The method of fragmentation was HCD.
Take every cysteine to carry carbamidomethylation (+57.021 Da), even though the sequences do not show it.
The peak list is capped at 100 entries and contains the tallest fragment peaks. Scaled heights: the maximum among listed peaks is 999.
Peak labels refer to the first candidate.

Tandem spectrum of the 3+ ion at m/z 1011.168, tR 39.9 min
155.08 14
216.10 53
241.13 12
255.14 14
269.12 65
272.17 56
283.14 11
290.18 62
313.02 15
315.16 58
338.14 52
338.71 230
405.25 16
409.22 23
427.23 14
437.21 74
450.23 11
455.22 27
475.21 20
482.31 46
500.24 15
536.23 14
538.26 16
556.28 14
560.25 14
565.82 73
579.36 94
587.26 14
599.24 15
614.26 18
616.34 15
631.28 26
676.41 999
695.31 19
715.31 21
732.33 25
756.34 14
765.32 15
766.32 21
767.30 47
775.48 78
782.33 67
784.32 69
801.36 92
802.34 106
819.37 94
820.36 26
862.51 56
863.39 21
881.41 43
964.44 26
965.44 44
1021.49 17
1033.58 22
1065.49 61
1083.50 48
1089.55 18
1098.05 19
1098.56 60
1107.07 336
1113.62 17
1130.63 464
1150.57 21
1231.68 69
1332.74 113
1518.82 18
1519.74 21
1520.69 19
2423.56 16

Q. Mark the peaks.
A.
y2 +PR	272.17
y4 +PL	482.31
y5 +P	579.36
y5^2	290.18
y6 +P	676.41
y6^2	338.71
y7 +V	775.48
y8 +S	862.51
y10 +GN	1033.58
y11 +P	1130.63
y11^2	565.82
y12 +T	1231.68
y12^2	616.34
y13 +T	1332.74
y15 +SV	1518.82
y23^2	1107.07
y24^2 +S	1150.57
b2 +TN	216.10
b3 +V	315.16
b5 +MN	560.25
b6 +A	631.28
b7 +T	732.33
b8 +S	819.37
y2-17	255.14
y11-17	1113.62
y23-18^2	1098.05
y23-17^2	1098.56
b6-17	614.26
b7-17	715.31
b8-18	801.36
b8-17	802.34
int. PG	155.08
int. PGN	269.12
int. PPPL	405.25
int. PGNSV	455.22

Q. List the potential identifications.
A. TNVMNATSPPAGSNGNSVTTPGNSVPPPLPR
P(correct): 0.99
Also possible: none found

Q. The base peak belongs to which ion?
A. m/z 676.41 is labelled y6, which refers to the last 6 residues (PPPLPR), charge 1+.